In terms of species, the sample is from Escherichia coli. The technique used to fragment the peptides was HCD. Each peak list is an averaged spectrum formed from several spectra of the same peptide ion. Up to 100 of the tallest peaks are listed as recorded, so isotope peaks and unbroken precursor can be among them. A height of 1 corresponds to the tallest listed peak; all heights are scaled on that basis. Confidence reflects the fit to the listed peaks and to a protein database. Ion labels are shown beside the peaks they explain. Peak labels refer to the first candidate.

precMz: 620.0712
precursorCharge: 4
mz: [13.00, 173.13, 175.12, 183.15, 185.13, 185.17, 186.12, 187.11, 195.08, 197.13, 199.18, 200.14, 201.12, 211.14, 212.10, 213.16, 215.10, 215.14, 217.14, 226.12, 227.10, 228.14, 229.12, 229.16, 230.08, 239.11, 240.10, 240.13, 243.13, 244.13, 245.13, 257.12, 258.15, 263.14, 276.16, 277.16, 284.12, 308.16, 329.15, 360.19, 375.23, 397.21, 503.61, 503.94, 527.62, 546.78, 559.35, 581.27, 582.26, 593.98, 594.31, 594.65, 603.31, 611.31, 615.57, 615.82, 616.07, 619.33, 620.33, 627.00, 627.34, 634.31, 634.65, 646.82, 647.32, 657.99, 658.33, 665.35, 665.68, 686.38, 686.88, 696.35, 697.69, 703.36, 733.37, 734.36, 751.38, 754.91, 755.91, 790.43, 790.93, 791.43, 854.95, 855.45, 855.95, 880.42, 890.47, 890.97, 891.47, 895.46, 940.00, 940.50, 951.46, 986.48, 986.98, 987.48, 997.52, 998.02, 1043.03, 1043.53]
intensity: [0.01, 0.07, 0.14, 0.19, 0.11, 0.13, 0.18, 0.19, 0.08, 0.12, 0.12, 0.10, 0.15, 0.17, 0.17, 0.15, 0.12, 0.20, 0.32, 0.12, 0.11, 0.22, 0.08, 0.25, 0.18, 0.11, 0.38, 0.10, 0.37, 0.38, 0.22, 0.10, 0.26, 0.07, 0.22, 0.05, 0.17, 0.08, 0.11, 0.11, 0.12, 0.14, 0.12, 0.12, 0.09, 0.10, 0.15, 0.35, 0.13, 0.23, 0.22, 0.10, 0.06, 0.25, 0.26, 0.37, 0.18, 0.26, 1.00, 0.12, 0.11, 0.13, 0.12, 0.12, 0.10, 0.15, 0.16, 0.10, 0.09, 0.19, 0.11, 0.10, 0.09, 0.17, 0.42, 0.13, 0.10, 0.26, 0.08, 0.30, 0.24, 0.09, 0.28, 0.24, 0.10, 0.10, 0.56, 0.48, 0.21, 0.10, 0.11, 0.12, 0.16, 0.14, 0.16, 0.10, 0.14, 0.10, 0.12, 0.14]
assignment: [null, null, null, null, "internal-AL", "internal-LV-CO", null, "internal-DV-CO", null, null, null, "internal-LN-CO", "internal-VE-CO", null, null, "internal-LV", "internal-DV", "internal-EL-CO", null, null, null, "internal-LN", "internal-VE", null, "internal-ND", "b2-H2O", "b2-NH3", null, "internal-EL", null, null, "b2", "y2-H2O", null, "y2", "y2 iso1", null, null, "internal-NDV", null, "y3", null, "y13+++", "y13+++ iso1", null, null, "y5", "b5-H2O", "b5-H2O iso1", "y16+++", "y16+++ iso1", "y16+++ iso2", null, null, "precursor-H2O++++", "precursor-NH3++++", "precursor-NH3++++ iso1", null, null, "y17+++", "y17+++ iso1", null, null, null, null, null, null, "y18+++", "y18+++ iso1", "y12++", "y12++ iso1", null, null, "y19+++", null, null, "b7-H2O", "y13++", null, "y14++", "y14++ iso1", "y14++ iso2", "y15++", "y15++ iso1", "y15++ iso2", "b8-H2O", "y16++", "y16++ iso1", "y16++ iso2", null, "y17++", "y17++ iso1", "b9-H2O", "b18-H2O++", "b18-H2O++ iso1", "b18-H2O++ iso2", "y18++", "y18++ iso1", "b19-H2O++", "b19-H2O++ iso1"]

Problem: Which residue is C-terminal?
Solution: K, that is, lysine.

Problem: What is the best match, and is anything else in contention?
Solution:
  QQLNDVAEAHELLRDADALVEK | 0.99

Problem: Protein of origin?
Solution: Probable pyruvate-flavodoxin oxidoreductase (ydbK, P52647), residues 934 to 955.

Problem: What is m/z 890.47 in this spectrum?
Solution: m/z 890.47 is y16++: the last 16 residues (AEAHELLRDADALVEK), charge 2+.